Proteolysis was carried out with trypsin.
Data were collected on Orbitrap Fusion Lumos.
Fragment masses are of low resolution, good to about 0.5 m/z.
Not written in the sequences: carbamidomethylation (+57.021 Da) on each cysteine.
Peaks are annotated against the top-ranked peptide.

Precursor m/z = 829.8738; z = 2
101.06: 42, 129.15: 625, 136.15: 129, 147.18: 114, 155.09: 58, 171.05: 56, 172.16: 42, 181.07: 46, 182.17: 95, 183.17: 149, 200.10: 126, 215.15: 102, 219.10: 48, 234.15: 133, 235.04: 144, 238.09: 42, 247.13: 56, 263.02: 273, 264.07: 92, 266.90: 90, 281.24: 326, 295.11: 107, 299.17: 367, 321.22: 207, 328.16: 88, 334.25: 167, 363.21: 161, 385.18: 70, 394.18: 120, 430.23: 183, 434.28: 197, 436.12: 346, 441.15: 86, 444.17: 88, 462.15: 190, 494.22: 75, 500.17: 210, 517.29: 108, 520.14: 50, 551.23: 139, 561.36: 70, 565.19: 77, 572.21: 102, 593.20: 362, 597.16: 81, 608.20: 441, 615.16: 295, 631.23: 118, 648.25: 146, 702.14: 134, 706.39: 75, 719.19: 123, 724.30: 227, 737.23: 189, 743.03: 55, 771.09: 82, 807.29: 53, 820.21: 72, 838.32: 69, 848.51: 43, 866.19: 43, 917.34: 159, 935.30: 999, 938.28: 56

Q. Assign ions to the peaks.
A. y1 +K (147.18) | y2 +S (234.15) | y3 +S (321.22) | y4 +D (436.12) | y5 +D (551.23) | y6 +G (608.20) | y7 +E (737.23) | y8 +T (838.32) | y9 +P (935.30) | b2 +KA (200.10) | b3 +V (299.17) | b4 +Y (462.15) | b5 +M (593.20) | b6 +M (724.30) | y1-H2O (129.15) | y7-H2O (719.19) | y8-H2O (820.21) | y9-H2O (917.34) | b2-H2O (182.17) | b3-H2O (281.24) | b4-H2O (444.17) | b6-H2O (706.39) | a1 (101.06) | a4 (434.28) | a5 (565.19) | imm(Y) (136.15)

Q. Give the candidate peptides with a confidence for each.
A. KAVYMMPTEGDDSSK - very strong

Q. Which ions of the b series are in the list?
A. b2, b3, b4, b5 and b6.

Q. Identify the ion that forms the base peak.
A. The ion observed at m/z 935.30 is y9. It represents the last 9 residues (PTEGDDSSK), charge 1+.

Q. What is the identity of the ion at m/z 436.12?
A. m/z 436.12 is y4: the last 4 residues (DSSK), charge 1+.